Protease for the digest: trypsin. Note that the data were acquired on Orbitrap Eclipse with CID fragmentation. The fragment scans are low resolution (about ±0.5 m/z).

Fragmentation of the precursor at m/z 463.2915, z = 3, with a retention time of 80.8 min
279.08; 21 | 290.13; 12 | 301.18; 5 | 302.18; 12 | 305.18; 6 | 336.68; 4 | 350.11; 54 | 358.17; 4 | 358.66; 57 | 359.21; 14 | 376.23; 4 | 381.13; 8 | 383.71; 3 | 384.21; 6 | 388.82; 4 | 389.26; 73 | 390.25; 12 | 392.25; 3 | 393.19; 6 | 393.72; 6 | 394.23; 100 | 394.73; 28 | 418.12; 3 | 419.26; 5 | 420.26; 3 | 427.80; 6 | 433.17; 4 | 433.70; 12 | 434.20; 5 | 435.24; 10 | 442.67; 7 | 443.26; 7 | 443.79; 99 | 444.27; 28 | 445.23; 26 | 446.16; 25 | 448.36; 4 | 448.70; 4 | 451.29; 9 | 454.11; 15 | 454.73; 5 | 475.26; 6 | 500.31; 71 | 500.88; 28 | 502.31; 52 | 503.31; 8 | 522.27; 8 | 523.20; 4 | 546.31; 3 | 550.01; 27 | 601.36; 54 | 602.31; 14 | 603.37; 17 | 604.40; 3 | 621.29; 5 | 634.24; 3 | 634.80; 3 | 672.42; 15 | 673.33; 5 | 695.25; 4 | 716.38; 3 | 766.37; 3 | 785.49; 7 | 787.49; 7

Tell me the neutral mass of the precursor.
By the relation M = (m/z − 1.00728) × 3, M is 1386.853 Da.

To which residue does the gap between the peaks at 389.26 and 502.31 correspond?
The gap comes to 113.05. The residue that fits is leucine or isoleucine (L/I), residue mass 113.08.

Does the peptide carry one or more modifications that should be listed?
Yes. On the peptide: a TMTpro tag on the N-terminus.

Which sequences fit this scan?
1. (tmtpro)-AVQLAVLVDR	high

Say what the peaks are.
- 290.13: y2
- 301.18: y5(2+)
- 336.68: y6(2+)
- 376.23: b1
- 389.26: y3
- 390.25: y3 M+1
- 394.23: b5(2+)
- 443.79: b6(2+)
- 475.26: b2
- 500.31: b7(2+)
- 502.31: y4
- 503.31: y4 M+1
- 550.01: b8(2+)
- 601.36: y5
- 602.31: y5 M+1
- 603.37: b3
- 604.40: b3 M+1
- 672.42: y6
- 673.33: y6 M+1
- 716.38: b4
- 785.49: y7
- 787.49: b5